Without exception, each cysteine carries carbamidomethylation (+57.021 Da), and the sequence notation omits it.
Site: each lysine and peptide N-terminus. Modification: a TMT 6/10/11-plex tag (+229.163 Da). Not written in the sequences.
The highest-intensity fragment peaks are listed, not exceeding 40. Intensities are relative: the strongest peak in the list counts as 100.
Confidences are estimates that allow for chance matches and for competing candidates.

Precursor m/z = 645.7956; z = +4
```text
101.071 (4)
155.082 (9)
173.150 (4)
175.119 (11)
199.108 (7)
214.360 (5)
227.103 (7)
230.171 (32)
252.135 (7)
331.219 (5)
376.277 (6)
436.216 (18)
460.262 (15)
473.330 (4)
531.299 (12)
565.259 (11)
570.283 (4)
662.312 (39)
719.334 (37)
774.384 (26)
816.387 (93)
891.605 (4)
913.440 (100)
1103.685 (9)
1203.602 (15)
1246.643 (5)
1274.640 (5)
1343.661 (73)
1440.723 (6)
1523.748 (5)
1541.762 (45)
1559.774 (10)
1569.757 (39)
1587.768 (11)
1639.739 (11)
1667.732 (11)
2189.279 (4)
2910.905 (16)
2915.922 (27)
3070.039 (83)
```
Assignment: TEAQDLCRAS[Phospho]PEPPGPESSSR
Confidence in the match: high, 99%
Molecular formula: C99[13C]4H168N30[15N]O42PS
Explained intensity: 72%
Bonds covered: 13 of 20
From protein: 182 kDa tankyrase-1-binding protein (TNKS1BP1, Q9C0C2)
Protein positions: 663-683
Species: Homo sapiens
Order not shown by the fragments: Q4-D5, L6-R8, S10-E12
Fragment matches: 175.119 [y1], 436.216 [y4], 565.259 [y5], 662.312 [y6], 719.334 [y7], 816.387 [y8], 913.440 [y9], 331.219 [b1], 460.262 [b2], 531.299 [b3], 774.384 [b5], 1203.602 [b8], 1274.640 [b9], 1667.732 [b12], 1343.661 [b10-H3PO4], 1440.723 [b11-H3PO4], 1569.757 [b12-H3PO4], 1246.643 [a9], 1639.739 [a12], 155.082 [PG internal], 199.108 [PE-CO internal], 227.103 [PE internal], 252.135 [PPG internal], 101.071 [immonium Q], 230.171 [intact tag]

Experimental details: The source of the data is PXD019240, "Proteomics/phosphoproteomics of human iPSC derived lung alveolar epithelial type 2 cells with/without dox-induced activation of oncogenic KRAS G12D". Species of origin: Homo sapiens. Conditions of this sample: strain: iPSC line with NKX2-1 GFP and SFTPC tdTomato reporters; material: iPSC-derived alveolar epithelial type 2 cells; genotype: doxycycline-inducible KRAS G12D in AAVS1; extract: phosphopeptide enrichment; tmt mix: doxycycline vs vehicle. Cleaved with trypsin. Spectra from Q Exactive HF-X. Fragment m/z values are singly charged equivalents where a charge could be assigned, and as recorded otherwise.